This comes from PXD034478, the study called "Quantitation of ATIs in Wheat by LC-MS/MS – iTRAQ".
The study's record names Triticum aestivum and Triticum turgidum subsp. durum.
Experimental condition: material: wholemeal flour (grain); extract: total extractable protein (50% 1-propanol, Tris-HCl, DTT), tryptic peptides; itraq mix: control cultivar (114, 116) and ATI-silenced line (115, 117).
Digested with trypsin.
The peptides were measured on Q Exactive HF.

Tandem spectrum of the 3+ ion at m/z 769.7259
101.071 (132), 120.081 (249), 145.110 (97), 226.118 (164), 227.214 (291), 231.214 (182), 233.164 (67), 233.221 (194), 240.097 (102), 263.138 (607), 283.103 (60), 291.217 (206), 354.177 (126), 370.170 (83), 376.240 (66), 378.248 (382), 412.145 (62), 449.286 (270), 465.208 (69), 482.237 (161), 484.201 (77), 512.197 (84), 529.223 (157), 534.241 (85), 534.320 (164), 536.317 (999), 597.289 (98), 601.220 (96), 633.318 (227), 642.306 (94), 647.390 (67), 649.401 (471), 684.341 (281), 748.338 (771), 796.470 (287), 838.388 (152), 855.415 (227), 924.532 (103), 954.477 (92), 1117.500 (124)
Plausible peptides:
#1 LGEDNINVVEGNEQFISASK(+144.10) [99%]
PTMs: an iTRAQ 4-plex tag on K20
Theoretical neutral mass: 2306.1512 Da
Error: +2.0 ppm
Intensity explained: 49%
Backbone bonds with an ion: 11 of 19
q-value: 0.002
Protein match: Serine protease 1 (PRSS1, P00760)
Precursor neutral mass: 2306.156 Da
Residues the ladder does not order: L1-N5, N7-V8, E10-E13
Ions assigned:
  291.22 y1 +K(+144.10)
  378.25 y2 +S
  449.29 y3 +A
  536.32 y4 +S
  649.40 y5 +I
  796.47 y6 +F
  924.53 y7 +Q
  529.22 b5
  642.31 b6 +I
  855.42 b8 +NV
  954.48 b9 +V
  512.20 b5-NH3
  838.39 b8-NH3
  101.07 immonium Q
  120.08 immonium F
  145.11 cleaved tag